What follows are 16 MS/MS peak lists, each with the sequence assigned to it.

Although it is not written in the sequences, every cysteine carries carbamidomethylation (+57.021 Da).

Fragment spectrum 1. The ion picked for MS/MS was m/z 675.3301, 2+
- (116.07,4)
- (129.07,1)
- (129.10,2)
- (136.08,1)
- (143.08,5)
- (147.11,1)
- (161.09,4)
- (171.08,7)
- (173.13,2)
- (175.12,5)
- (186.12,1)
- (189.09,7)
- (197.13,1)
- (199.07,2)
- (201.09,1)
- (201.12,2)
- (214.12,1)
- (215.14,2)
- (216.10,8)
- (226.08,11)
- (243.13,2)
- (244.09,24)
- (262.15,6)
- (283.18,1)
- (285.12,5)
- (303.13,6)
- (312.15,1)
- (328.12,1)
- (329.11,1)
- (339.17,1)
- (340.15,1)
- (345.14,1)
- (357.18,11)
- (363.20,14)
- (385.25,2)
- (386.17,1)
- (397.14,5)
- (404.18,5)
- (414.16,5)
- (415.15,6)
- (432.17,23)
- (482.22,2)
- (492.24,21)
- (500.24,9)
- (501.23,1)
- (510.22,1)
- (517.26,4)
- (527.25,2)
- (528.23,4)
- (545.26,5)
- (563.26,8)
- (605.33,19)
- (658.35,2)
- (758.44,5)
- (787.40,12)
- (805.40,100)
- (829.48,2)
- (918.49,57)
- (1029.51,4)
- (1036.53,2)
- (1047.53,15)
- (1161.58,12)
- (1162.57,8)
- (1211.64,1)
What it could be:
1) STNEIEALETSR (prob. 0.99)
Mods: none
Error: -1.0 ppm
Cleavages seen: 9 of 11
Order not shown by the fragments: S1-T2, E6-A7
Annotated peaks:
ion	m/z
a2	161.09
b2-H2O	171.08
y1	175.12
b2	189.09
internal-EA	201.09
internal-EI-CO	215.14
internal-TN	216.10
internal-NE-H2O	226.08
internal-EI	243.13
internal-NE	244.09
y2	262.15
b3-H2O	285.12
b3	303.13
internal-NEI-H2O	339.17
internal-TNE	345.14
internal-NEI	357.18
y3	363.20
a4	404.18
b4-H2O	414.16
b4-NH3	415.15
b4	432.17
y4	492.24
a5	517.26
b5-H2O	527.25
b5-NH3	528.23
b5	545.26
y5	605.33
y6-H2O	658.35
y7-H2O	787.40
y7	805.40
y8	918.49
y9-H2O	1029.51
y9	1047.53
y10	1161.58

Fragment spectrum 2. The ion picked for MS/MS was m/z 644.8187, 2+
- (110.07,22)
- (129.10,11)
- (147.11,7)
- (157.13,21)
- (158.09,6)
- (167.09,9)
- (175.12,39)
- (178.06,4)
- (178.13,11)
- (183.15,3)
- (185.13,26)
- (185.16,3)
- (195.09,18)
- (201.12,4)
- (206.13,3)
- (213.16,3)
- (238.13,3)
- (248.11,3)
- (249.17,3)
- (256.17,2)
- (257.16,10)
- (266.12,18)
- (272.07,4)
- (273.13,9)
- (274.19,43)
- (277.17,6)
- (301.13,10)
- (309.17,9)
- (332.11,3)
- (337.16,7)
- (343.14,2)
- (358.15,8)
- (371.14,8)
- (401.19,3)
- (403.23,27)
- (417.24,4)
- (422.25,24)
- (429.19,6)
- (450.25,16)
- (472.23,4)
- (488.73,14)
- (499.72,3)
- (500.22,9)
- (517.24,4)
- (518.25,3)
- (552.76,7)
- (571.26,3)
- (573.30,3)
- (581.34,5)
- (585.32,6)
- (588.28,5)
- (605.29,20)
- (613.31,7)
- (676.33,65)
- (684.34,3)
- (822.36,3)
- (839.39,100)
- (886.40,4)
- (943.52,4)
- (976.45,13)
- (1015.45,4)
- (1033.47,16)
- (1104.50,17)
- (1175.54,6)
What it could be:
1) LAAGHYASDEVR (prob. 0.99)
Mods: none
Error: +1.6 ppm
Cleavages seen: 11 of 11
Order not shown by the fragments: none
Annotated peaks:
ion	m/z
imm H	110.07
a2	157.13
y1-NH3	158.09
internal-GH-CO	167.09
y1	175.12
b2	185.13
internal-GH	195.09
b3	256.17
y2-NH3	257.16
internal-AGH	266.12
internal-HY-CO	273.13
y2	274.19
internal-HY	301.13
internal-SDE	332.11
internal-AAGH	337.16
internal-GHY	358.15
y3	403.23
a5	422.25
internal-AGHY	429.19
b5	450.25
y8++	488.73
y9++	517.24
y4	518.25
y10++	552.76
a6	585.32
y11++	588.28
y5	605.29
b6	613.31
y6	676.33
b7	684.34
y7-NH3	822.36
y7	839.39
b9	886.40
y8	976.45
b10	1015.45
y9	1033.47
y10	1104.50
y11	1175.54

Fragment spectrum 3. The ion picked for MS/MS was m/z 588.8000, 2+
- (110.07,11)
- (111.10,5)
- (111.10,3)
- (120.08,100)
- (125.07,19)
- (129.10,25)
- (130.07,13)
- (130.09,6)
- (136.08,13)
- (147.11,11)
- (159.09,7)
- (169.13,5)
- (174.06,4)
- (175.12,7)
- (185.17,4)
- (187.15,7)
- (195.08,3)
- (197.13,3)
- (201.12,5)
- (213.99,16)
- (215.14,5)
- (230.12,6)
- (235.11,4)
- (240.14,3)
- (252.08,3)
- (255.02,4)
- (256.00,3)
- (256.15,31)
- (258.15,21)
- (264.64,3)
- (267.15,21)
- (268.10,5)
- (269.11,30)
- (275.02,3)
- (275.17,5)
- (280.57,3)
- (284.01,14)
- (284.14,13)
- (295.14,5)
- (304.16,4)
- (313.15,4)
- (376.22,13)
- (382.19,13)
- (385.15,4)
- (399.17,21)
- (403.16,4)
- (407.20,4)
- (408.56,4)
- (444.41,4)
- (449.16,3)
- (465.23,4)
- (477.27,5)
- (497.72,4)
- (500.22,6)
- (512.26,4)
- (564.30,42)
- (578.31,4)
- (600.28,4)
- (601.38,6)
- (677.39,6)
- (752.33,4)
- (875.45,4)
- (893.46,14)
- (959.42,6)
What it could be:
1) PWDTLSTTQK (prob. 0.99)
Mods: none
Error: +2.7 ppm
Cleavages seen: 8 of 9
Order not shown by the fragments: P1-W2
Annotated peaks:
ion	m/z
y1-H2O	129.10
y1-NH3	130.09
y1	147.11
imm W	159.09
a2	256.15
y2-NH3	258.15
y2	275.17
b2	284.14
y3	376.22
internal-WDT-H2O	385.15
b3	399.17
internal-WDT	403.16
y4	477.27
b4	500.22
y5	564.30
y6	677.39
y8-H2O	875.45
y8	893.46

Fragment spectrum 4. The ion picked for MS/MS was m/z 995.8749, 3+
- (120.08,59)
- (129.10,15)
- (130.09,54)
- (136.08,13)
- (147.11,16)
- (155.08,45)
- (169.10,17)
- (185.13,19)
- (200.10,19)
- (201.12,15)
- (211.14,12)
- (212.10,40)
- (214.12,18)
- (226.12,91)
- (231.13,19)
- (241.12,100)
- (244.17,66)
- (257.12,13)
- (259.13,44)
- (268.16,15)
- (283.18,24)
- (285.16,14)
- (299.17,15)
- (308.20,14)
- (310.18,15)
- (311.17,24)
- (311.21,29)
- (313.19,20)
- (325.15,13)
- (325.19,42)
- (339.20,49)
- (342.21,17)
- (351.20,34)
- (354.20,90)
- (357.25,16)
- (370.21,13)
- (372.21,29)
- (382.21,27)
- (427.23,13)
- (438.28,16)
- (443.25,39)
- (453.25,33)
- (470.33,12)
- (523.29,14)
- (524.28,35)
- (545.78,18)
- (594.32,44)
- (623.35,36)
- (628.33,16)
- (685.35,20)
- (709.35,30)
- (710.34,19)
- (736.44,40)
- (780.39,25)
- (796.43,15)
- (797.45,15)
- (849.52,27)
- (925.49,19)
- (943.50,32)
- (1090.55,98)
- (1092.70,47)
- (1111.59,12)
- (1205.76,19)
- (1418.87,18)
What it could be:
1) AGAGLGAGLGAFPAVTFPGALVPGGVADAAAAYK (prob. 0.90)
Mods: none
Error: +9.0 ppm
Cleavages seen: 14 of 33
Order not shown by the fragments: A1-A3, A7-A11, P13-A14, V15-V22, P23-V26
Annotated peaks:
ion	m/z
imm F	120.08
y1-H2O	129.10
y1-NH3	130.09
imm Y	136.08
y1	147.11
b3	200.10
internal-PGG	212.10
internal-GGV	214.12
internal-PGA	226.12
b4	257.12
internal-PAV	268.16
internal-GGVA	285.16
internal-GAGL	299.17
y2	310.18
internal-VPGG	311.17
internal-PGAL	339.20
a5	342.21
b5	370.21
internal-PGGVA	382.21
b6	427.23
y5	523.29
y12++	545.78
y6	594.32
y7	709.35
y8	780.39
b11	796.43
b12-H2O	925.49
b12	943.50
y12	1090.55
b14	1111.59

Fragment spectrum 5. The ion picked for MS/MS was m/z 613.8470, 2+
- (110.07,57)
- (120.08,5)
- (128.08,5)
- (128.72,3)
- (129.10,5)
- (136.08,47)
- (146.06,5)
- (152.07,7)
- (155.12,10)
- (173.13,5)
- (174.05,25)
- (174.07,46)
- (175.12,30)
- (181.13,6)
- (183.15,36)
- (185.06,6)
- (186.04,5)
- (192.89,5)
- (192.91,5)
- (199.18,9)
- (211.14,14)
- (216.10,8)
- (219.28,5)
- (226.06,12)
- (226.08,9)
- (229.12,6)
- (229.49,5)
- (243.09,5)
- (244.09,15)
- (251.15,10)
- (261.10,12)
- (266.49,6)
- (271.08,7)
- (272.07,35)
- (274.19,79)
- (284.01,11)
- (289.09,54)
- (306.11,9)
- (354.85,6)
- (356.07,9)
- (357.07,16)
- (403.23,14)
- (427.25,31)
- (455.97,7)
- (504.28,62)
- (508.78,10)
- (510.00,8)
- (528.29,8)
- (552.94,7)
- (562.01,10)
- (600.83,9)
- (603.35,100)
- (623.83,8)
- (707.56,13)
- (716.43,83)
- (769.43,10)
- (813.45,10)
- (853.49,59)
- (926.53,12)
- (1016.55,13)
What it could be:
1) PLYHLVTEVR (prob. 0.99)
Mods: none
Error: -2.0 ppm
Cleavages seen: 8 of 9
Order not shown by the fragments: P1-L2
Annotated peaks:
ion	m/z
imm H	110.07
imm Y	136.08
y1	175.12
a2	183.15
b2	211.14
internal-EV	229.12
internal-HL	251.15
y2	274.19
y3	403.23
y7++	427.25
y4	504.28
y8++	508.78
y5	603.35
y6	716.43
y7	853.49
y8	1016.55

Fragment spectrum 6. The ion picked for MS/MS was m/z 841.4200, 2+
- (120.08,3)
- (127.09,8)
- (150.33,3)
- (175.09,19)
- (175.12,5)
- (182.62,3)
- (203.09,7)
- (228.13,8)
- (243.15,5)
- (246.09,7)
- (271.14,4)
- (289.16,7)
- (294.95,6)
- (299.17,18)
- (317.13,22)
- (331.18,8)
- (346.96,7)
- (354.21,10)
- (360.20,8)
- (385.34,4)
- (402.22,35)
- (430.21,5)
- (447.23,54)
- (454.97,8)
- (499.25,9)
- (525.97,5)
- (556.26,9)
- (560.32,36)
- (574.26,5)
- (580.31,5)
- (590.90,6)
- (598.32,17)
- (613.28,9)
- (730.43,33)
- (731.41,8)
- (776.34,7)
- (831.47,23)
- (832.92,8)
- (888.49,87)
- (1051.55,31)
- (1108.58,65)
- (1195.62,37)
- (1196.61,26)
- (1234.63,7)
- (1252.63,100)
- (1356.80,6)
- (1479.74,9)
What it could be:
1) AMGGLGSGYGTGLLSANR (prob. 0.99)
Mods: none
Error: +0.1 ppm
Cleavages seen: 14 of 17
Order not shown by the fragments: A1-M2, G12-L13
Annotated peaks:
ion	m/z
a2	175.09
y1	175.12
b2	203.09
internal-GGL	228.13
internal-MGG	246.09
y2	289.16
b4	317.13
y3	360.20
a5	402.22
b5	430.21
y4	447.23
b7-H2O	556.26
y5	560.32
b7	574.26
y12++	598.32
b8-H2O	613.28
y7	730.43
b9-H2O	776.34
y8	831.47
prec-NH3++	832.92
y9	888.49
y10	1051.55
y11	1108.58
y12	1195.62
y13-H2O	1234.63
y13	1252.63
y16	1479.74

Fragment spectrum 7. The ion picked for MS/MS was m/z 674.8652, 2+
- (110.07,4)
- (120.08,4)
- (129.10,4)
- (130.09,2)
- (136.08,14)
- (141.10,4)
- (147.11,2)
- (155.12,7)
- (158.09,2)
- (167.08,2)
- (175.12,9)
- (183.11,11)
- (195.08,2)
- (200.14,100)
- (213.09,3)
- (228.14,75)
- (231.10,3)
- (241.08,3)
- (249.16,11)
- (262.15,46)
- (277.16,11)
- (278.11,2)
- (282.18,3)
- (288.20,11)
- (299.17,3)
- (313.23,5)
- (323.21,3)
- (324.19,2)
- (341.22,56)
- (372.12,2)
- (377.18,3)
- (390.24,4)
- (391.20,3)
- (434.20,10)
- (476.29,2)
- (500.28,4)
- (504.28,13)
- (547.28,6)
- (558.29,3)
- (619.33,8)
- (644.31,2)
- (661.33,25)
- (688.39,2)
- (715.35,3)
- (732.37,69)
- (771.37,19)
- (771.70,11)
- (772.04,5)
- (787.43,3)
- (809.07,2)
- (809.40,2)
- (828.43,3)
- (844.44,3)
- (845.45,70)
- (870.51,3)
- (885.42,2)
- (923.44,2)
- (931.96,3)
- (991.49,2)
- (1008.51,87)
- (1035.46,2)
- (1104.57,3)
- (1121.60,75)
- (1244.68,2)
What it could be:
1) NILYIANLGDSR (prob. 0.99)
Mods: none
Error: +0.9 ppm
Cleavages seen: 10 of 11
Order not shown by the fragments: N1-I2
Annotated peaks:
ion	m/z
imm Y	136.08
y1-NH3	158.09
y1	175.12
a2	200.14
b2	228.14
internal-LY-CO	249.16
y2	262.15
internal-LY	277.16
internal-IAN	299.17
a3	313.23
b3-H2O	323.21
b3-NH3	324.19
b3	341.22
y3	377.18
internal-ILY	390.24
y4	434.20
a4	476.29
b4	504.28
y5	547.28
y6-NH3	644.31
y6	661.33
y7	732.37
y8-NH3	828.43
y8	845.45
y9-NH3	991.49
y9	1008.51
y10-NH3	1104.57
y10	1121.60

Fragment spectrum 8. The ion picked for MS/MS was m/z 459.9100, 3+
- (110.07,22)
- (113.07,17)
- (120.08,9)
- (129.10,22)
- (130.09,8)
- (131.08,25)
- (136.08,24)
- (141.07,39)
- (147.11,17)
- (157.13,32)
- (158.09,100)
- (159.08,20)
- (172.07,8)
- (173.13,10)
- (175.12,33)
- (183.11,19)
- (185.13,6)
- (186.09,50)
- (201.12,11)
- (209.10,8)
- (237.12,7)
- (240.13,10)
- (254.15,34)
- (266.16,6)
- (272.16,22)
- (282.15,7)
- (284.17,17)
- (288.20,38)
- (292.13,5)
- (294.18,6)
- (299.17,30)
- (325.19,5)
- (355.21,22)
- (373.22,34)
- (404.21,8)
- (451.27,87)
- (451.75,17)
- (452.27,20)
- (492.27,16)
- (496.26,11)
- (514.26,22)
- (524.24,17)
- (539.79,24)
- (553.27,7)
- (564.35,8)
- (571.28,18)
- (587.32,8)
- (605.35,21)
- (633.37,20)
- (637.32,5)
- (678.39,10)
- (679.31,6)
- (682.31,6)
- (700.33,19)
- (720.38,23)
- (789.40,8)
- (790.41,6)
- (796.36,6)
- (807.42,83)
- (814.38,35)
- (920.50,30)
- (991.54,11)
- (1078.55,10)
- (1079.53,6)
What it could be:
1) NALSALSDLHAHK isolated at M+1 (prob. 0.90)
Mods: none
Cleavages seen: 11 of 12
Order not shown by the fragments: N1-A2
Annotated peaks:
ion	m/z
imm H	110.07
y1-H2O	129.10
y1-NH3	130.09
internal-SA-CO	131.08
internal-SA-H2O	141.07
y1	147.11
internal-AL-CO	157.13
a2	158.09
internal-SA	159.08
internal-LS-CO	173.13
internal-LS-H2O	183.11
internal-AL	185.13
b2	186.09
internal-LS	201.12
internal-HA	209.10
internal-ALS-H2O	254.15
y2-H2O	266.16
internal-ALS	272.16
b3-NH3	282.15
y2	284.17
b3	299.17
y3	355.21
y7++	404.21
y8-H2O++	451.75
y4	492.27
y9++	496.26
y10++	539.79
y11-H2O++	587.32
y5	605.35
y6	720.38
y7-H2O	789.40
y7	807.42
y8	920.50
y9	991.54
y10	1078.55

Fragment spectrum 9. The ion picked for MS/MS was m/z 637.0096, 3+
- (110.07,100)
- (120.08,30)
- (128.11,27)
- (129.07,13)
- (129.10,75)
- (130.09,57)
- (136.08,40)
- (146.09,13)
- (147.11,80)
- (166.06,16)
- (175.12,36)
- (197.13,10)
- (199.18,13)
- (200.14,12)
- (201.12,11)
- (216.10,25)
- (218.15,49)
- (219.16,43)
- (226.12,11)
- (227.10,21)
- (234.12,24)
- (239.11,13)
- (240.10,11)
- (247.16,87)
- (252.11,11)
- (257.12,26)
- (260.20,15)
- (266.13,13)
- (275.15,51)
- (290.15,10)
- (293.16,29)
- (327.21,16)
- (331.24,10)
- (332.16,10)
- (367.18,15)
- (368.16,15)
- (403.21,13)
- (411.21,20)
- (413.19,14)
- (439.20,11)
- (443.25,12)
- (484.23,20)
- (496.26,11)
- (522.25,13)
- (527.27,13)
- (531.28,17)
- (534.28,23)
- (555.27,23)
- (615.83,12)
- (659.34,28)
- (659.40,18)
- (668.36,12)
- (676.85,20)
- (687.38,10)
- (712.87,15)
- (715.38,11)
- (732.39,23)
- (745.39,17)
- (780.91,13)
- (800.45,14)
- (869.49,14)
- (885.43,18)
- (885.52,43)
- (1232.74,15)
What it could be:
1) [+42.0106]-LHQQQPLHPEWAALAK (prob. 0.90)
Mods: acetylation on the N-terminus
Error: +3.3 ppm
Cleavages seen: 4 of 15
Order not shown by the fragments: L1-H2, Q3-A13
Annotated peaks:
ion	m/z
imm H	110.07
a1	128.11
y1-H2O	129.10
y1-NH3	130.09
y1	147.11
y2-H2O	200.14
y2-NH3	201.12
y2	218.15
b2-H2O	275.15
b2	293.16
internal-AALA	327.21
y3	331.24
b3-H2O	403.21

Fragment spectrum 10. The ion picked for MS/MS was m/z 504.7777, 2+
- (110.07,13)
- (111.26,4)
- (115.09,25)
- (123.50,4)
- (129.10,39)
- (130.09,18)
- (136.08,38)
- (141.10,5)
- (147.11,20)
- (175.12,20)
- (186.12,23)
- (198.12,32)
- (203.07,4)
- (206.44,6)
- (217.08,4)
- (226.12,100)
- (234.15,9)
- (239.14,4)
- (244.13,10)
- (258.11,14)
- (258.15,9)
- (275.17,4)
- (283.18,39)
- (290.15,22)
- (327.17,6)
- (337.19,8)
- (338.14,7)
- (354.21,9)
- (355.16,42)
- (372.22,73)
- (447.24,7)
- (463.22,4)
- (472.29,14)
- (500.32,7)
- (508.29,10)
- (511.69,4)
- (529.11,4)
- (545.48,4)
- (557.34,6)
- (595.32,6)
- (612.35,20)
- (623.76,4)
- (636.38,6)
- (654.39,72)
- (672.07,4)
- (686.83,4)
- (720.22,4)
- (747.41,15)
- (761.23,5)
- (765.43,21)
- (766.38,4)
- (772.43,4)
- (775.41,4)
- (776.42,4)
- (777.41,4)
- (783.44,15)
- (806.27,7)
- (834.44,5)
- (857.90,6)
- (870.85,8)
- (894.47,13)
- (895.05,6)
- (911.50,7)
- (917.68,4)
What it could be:
1) PQEPGKPQK (prob. 0.99)
Mods: none
Error: +0.8 ppm
Cleavages seen: 8 of 8
Order not shown by the fragments: none
Annotated peaks:
ion	m/z
y1-H2O	129.10
y1-NH3	130.09
y1	147.11
internal-GK	186.12
a2	198.12
b2	226.12
internal-QE	258.11
y2-NH3	258.15
y2	275.17
internal-PGK	283.18
a3	327.17
b3-NH3	338.14
y3-H2O	354.21
b3	355.16
y3	372.22
y8-H2O++	447.24
y4	500.32
internal-PGKPQ	508.29
y5	557.34
y6	654.39
y7-H2O	765.43
y7	783.44
y8-NH3	894.47
y8	911.50

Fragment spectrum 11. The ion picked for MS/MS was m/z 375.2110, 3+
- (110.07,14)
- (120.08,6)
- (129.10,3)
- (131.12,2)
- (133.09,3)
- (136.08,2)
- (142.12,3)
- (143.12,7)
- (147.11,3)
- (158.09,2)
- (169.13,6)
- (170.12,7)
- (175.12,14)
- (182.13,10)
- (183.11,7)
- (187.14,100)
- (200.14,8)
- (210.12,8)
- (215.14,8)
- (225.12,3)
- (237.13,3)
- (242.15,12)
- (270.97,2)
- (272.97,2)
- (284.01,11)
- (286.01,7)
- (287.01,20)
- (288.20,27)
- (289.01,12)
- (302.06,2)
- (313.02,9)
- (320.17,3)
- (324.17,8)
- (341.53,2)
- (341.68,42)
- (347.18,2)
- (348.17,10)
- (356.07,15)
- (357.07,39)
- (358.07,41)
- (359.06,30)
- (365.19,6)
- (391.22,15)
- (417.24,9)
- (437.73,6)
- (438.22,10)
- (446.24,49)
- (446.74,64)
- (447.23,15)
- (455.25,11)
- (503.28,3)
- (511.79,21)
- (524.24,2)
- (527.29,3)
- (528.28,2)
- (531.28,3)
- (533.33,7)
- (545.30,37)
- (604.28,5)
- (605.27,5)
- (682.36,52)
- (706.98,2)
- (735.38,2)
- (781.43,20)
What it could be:
1) TLQVHQELR (prob. 0.99)
Mods: none
Error: -3.0 ppm
Cleavages seen: 8 of 8
Order not shown by the fragments: none
Annotated peaks:
ion	m/z
imm H	110.07
y1-NH3	158.09
y1	175.12
a2	187.14
b2	215.14
internal-VH	237.13
internal-LQ	242.15
y2	288.20
y8+++	341.53
y5++	341.68
internal-QVH	365.19
y6++	391.22
y3	417.24
y7-H2O++	446.24
y7-NH3++	446.74
y7++	455.25
y8-NH3++	503.28
y8++	511.79
y4-H2O	527.29
y4-NH3	528.28
y4	545.30
y5	682.36
y6	781.43

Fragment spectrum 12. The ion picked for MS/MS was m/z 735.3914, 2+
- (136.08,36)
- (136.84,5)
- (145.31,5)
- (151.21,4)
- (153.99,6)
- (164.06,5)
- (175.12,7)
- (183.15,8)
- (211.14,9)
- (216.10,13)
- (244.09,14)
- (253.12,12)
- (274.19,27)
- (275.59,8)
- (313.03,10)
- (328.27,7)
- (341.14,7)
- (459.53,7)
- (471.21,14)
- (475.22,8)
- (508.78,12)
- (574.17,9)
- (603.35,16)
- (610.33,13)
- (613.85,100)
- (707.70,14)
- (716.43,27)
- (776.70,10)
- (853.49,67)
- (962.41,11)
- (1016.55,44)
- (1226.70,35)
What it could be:
1) NEPLYHLVTEVR (prob. 0.99)
Mods: none
Error: +0.6 ppm
Cleavages seen: 8 of 11
Order not shown by the fragments: N1-E2, V8-E10
Annotated peaks:
ion	m/z
imm Y	136.08
y1	175.12
internal-PL-CO	183.15
internal-PL	211.14
a2	216.10
b2	244.09
y2	274.19
b3	341.14
y8++	508.78
y5	603.35
y10++	613.85
y6	716.43
y7	853.49
y8	1016.55
y10	1226.70

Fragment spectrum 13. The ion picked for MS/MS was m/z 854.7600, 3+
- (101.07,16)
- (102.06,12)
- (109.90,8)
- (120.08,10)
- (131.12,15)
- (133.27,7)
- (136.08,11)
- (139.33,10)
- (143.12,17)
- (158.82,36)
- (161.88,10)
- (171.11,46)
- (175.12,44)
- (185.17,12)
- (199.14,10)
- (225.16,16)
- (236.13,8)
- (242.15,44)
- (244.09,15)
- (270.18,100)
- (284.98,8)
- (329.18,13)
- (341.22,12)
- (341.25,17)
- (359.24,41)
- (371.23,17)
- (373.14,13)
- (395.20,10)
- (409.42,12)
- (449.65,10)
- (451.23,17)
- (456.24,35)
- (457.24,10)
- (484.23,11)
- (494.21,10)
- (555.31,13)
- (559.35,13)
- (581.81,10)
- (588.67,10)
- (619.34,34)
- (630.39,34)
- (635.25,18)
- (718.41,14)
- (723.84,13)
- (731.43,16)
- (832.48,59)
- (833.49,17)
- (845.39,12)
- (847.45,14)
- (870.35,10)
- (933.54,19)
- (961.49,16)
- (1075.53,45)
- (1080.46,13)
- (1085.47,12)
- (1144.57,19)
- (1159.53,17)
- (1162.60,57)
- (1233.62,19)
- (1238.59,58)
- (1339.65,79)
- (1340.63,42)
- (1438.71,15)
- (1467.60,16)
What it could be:
1) [+43.0058]-NCPRGARVAVVTYNNEVTTEIR (prob. 0.90)
Mods: carbamylation on the N-terminus
Error: -7.3 ppm
Cleavages seen: 9 of 21
Order not shown by the fragments: N1-V10, T18-I21
Annotated peaks:
ion	m/z
imm E	102.06
imm Y	136.08
y1	175.12
internal-VAV	270.18
internal-AVVT	371.23
y5	619.34
y6	718.41
y7	847.45
y8	961.49
y9	1075.53
y10	1238.59
y11	1339.65
y12	1438.71

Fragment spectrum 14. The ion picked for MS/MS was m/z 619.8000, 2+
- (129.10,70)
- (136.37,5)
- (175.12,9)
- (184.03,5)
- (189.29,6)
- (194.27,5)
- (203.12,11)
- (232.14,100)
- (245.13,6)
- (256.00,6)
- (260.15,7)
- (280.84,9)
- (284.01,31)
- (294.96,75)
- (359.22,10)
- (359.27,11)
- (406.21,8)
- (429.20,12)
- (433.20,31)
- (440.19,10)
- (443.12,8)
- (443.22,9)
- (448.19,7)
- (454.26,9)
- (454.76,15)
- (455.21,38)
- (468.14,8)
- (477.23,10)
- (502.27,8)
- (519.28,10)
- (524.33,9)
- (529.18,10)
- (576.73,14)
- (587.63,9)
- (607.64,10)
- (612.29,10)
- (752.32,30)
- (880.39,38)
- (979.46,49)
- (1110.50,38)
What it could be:
1) KMVQFEEN[+0.9840]GR (prob. 0.99)
Mods: deamidation on N8
Error: +7.5 ppm
Cleavages seen: 6 of 9
Order not shown by the fragments: F5-N8
Annotated peaks:
ion	m/z
y1	175.12
y2	232.14
b2	260.15
b3	359.22
y6	752.32
y7	880.39
y8	979.46
y9	1110.50

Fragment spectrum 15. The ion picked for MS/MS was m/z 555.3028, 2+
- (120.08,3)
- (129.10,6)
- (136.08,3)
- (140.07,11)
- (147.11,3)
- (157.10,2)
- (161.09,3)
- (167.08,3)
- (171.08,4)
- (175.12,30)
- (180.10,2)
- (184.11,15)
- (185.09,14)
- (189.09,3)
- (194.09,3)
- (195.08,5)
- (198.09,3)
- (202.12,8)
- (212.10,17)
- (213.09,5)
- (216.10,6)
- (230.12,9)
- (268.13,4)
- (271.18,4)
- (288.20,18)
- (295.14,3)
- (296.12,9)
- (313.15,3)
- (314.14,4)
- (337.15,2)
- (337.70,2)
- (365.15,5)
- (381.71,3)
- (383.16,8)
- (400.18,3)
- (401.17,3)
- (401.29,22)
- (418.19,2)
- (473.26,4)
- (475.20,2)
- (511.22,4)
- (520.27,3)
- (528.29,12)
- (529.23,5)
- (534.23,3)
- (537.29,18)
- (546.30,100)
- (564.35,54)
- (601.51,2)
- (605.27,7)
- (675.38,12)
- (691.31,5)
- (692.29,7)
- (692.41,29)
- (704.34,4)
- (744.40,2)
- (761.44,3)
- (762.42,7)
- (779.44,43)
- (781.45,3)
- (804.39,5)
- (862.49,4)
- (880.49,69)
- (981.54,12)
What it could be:
1) QTTSQYLIR (prob. 0.99)
Mods: none
Error: +3.0 ppm
Cleavages seen: 8 of 8
Order not shown by the fragments: none
Annotated peaks:
ion	m/z
imm Y	136.08
internal-TS-CO	161.09
internal-TS-H2O	171.08
y1	175.12
internal-TS	189.09
internal-SQ-H2O	198.09
a2	202.12
b2-H2O	212.10
b2-NH3	213.09
internal-SQ	216.10
b2	230.12
y2-NH3	271.18
y2	288.20
b3-H2O	313.15
b3-NH3	314.14
y6-NH3++	381.71
b4-H2O	400.18
b4-NH3	401.17
y3	401.29
b4	418.19
b5-NH3	529.23
prec-H2O++	546.30
y4	564.35
y5-NH3	675.38
b6-H2O	691.31
b6-NH3	692.29
y5	692.41
y6-H2O	761.44
y6-NH3	762.42
y6	779.44
b7-H2O	804.39
y7-H2O	862.49
y7	880.49
y8	981.54

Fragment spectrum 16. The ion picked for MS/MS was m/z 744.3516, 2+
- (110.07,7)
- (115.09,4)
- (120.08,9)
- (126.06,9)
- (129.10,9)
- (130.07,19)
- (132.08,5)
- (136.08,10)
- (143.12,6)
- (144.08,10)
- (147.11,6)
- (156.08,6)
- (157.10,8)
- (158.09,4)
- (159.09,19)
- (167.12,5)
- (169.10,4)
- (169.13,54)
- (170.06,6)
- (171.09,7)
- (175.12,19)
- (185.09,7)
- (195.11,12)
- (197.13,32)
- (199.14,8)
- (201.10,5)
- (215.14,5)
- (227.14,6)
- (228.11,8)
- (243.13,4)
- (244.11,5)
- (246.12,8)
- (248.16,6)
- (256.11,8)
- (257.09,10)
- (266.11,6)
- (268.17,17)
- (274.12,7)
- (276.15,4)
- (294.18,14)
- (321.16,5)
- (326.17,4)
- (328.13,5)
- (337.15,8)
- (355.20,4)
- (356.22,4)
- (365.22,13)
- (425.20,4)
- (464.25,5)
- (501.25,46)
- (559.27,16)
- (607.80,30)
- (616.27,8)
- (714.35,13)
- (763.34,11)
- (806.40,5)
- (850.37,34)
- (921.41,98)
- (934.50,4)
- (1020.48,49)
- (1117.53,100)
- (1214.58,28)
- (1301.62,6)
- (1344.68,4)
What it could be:
1) WSPPVASFDYYR (prob. 0.99)
Mods: none
Error: +0.4 ppm
Cleavages seen: 10 of 11
Order not shown by the fragments: none
Annotated peaks:
ion	m/z
imm F	120.08
imm Y	136.08
internal-SP-CO	157.10
y1-NH3	158.09
imm W	159.09
internal-PP-CO	167.12
internal-PV-CO	169.13
y1	175.12
internal-SP	185.09
internal-PP	195.11
internal-PV	197.13
a2	246.12
b2-H2O	256.11
internal-PVA	268.17
b2	274.12
internal-PPV	294.18
y2-NH3	321.16
internal-PVAS	355.20
internal-PPVA	365.22
y3	501.25
y9++	559.27
y10++	607.80
y4	616.27
y5	763.34
y6	850.37
y7	921.41
y8	1020.48
y9	1117.53
y10	1214.58
y11	1301.62

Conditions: Taxonomy: Homo sapiens. Which fragmentation method? HCD.